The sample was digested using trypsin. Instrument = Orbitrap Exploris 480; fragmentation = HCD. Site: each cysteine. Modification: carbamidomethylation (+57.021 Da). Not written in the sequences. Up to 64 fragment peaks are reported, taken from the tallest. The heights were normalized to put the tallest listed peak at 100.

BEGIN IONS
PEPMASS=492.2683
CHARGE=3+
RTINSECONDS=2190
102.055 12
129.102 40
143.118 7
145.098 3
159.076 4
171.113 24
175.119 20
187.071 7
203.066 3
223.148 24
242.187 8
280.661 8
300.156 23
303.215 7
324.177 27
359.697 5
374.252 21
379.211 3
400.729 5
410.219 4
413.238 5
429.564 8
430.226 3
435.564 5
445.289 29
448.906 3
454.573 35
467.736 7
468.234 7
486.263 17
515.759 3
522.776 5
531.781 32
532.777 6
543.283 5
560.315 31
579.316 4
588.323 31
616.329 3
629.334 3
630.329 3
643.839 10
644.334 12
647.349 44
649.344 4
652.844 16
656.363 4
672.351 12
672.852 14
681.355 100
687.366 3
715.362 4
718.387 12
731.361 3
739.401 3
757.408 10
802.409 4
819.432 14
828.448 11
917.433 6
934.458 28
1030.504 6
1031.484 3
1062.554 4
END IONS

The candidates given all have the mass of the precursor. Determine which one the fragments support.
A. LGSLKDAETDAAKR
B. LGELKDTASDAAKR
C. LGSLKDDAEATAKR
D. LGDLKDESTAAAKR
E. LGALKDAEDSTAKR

Candidate B, LGELKDTASDAAKR.

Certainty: 0.99
Fragment matches:
mz,ion
102.055,imm E
143.118,a2
159.076,int. AS
171.113,b2
175.119,y1
187.071,int. GE
203.066,int. SD
223.148,y4(2+)
242.187,int. LK
280.661,y5(2+)
300.156,b3
303.215,y2
324.177,y6(2+)
359.697,y7(2+)
374.252,y3
379.211,b7(2+)
410.219,y8(2+)
413.238,b4
435.564,y12(3+)
445.289,y4
454.573,y13(3+)
467.736,y9(2+)
468.234,y9(2+) iso1
486.263,precursor-H2O(3+)
515.759,b10(2+)
522.776,y10-H2O(2+)
531.781,y10(2+)
543.283,y5-NH3
560.315,y5
579.316,y11-H2O(2+)
588.323,y11(2+)
629.334,y6-H2O
643.839,y12-H2O(2+)
644.334,y12-NH3(2+)
647.349,y6
652.844,y12(2+)
656.363,b6
672.351,y13-H2O(2+)
672.852,y13-H2O(2+) iso1
681.355,y13(2+)
718.387,y7
739.401,b7-H2O
757.408,b7
802.409,y8-NH3
819.432,y8
828.448,b8
917.433,y9-NH3
934.458,y9
1030.504,b10
1062.554,y10